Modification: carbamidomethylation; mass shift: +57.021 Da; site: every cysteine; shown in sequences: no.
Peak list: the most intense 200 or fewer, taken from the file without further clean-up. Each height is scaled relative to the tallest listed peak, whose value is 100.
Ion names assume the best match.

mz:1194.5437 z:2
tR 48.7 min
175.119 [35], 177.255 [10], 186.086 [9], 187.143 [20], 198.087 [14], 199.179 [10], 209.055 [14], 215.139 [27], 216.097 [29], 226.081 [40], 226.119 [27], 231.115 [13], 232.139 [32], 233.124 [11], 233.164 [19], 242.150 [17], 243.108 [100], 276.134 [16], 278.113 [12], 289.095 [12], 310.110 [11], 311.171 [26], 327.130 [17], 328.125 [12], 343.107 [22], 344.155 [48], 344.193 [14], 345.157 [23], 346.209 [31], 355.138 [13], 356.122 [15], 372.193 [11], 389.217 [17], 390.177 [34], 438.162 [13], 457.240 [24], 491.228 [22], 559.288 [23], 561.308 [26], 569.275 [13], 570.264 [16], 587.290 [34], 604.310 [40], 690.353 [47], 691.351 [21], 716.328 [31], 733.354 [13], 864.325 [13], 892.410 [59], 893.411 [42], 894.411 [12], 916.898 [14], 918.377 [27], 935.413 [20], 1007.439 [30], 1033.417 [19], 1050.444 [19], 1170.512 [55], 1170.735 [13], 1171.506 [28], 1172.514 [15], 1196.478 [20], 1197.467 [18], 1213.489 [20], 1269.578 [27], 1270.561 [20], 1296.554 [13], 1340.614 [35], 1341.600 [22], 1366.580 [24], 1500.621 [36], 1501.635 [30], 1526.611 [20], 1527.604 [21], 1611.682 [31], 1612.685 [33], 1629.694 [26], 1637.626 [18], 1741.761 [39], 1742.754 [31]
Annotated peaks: -
Possible identities: no confident match

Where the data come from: Digestion protease: trypsin. How were the ions fragmented? By HCD.